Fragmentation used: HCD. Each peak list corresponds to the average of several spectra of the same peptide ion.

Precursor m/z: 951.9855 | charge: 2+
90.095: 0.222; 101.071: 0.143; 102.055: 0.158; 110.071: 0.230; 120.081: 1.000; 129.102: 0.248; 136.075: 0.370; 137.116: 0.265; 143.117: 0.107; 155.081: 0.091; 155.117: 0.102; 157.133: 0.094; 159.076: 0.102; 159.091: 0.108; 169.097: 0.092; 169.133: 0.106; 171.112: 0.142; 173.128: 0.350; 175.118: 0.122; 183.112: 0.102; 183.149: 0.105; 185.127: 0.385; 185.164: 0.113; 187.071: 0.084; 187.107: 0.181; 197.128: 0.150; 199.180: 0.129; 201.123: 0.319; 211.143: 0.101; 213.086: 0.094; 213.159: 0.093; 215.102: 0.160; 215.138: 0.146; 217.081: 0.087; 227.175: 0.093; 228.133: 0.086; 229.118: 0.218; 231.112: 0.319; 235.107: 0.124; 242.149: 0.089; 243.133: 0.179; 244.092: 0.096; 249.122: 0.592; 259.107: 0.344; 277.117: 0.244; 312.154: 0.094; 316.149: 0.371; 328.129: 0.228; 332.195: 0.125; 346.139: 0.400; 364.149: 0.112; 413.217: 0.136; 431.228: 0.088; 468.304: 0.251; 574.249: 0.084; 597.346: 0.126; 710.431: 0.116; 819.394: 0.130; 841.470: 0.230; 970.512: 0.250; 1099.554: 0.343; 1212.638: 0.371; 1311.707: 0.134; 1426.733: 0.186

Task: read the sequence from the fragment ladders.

Precursor m/z 951.9855, charge 2+, neutral mass 1901.956 Da.

With water plus a proton (19.018) as the starting point, the y ladder from the C-terminus reads:
y1 185.127: +166.109 = R(+10.01)
y2 332.195: +147.068 = F
y3 468.304: +136.109 = K(+8.01)
y4 597.346: +129.042 = E
y5 710.431: +113.085 = L/I
y6 841.470: +131.039 = M
y7 970.512: +129.042 = E
y8 1099.554: +129.042 = E
y9 1212.638: +113.084 = L/I
y10 1311.707: +99.069 = V
y11 1426.733: +115.026 = D
Whole peptide (MH+) minus the last y ion: 476.23 = an unread stretch

From a start of one proton (1.007), the b ions read from the N-terminal end:
b2 277.117: +276.110 = perhaps E + F (order unknown)
b3 364.149: +87.032 = S

b 364.149 plus y 1426.733 differs from the neutral mass plus two protons by 113.09 = L/I

Reading, N- to C-terminus: (276.110 Da)SLDVLEEMLEK(+8)FR(+10) (unresolved stretches are given as masses). Any L could be I.

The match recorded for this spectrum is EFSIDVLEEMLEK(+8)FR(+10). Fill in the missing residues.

The gap of 276.110 is EF, calculated 276.111.
Whole peptide: calculated 1901.956 Da, measured 1901.956.

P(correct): 99%
Annotated peaks: 102.055 -> a1, 120.081 -> imm(F), 173.128 -> SI-CO internal, 183.112 -> SI-H2O internal, 185.127 -> y1, 185.164 -> VL-CO internal, 187.107 -> DV-CO internal, 201.123 -> SI internal, 213.159 -> VL internal, 215.102 -> DV internal, 215.138 -> LE-CO internal, 229.118 -> ID internal, 235.107 -> FS internal, 243.133 -> LE internal, 249.122 -> a2, 259.107 -> b2-H2O, 277.117 -> b2, 316.149 -> SID internal, 332.195 -> y2, 346.139 -> b3-H2O, 364.149 -> b3, 468.304 -> y3, 574.249 -> b5-H2O, 597.346 -> y4, 710.431 -> y5, 841.470 -> y6, 970.512 -> y7, 1099.554 -> y8, 1212.638 -> y9, 1311.707 -> y10, 1426.733 -> y11